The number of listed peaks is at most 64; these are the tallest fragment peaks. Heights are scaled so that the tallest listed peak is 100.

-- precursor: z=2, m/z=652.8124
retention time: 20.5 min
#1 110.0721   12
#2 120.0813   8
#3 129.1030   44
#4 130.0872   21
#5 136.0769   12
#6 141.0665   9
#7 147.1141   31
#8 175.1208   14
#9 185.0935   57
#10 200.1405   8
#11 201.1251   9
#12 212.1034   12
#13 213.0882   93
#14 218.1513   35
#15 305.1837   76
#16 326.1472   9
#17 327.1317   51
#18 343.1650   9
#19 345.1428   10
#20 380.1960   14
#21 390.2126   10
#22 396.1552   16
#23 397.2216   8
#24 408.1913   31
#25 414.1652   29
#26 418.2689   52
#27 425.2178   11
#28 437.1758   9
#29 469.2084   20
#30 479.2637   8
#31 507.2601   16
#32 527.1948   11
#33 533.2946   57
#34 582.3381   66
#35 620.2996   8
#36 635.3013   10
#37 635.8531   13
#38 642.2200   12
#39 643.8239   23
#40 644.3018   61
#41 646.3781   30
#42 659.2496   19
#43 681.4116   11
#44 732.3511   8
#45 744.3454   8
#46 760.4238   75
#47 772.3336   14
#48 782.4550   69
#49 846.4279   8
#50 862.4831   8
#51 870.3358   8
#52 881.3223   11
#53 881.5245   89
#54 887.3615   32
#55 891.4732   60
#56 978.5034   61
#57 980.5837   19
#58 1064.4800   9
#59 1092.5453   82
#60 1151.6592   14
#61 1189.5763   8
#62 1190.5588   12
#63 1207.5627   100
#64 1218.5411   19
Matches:
1. PDNSMNIDISAK, probability 99%
Modifications: none | Share of listed intensity explained: 65% | Backbone bonds with an ion: 11 of 11 | Protein match: DUF2806 domain-containing protein (C3Y92_07315, A0A4P6HPG6) | Position in protein: 3-14 | Measured neutral mass: 1303.610 Da | Residues whose order the peaks leave open: none
Peaks accounted for: 147.1141 y1+; 218.1513 y2+; 305.1837 y3+; 418.2689 y4+; 533.2946 y5+; 646.3781 y6+; 760.4238 y7+; 891.4732 y8+; 978.5034 y9+; 1092.5453 y10+; 1207.5627 y11+; 213.0882 b2+; 327.1317 b3+; 414.1652 b4+; 659.2496 b6+; 772.3336 b7+; 887.3615 b8+; 129.1030 y1-H2O+; 130.0872 y1-NH3+; 200.1405 y2-H2O+; 201.1251 y2-NH3+; 396.1552 b4-H2O+; 527.1948 b5-H2O+; 642.2200 b6-NH3+; 870.3358 b8-NH3+; 185.0935 a2+; 644.3018 p-NH3++; 343.1650 internal NID

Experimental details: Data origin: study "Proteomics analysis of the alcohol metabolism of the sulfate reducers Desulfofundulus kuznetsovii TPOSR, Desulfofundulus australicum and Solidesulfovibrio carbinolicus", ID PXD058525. Recorded for this sample: material: cells; genotype: wild type; treatment: electron donor: ethanol; dose: 20 mM; medium: sulfate basal medium with cobalt and vitamin B12; time: mid-exponential phase. Proteolysis was carried out with trypsin. Mass spectrometer: Orbitrap Exploris 480. Fragmentation method: HCD.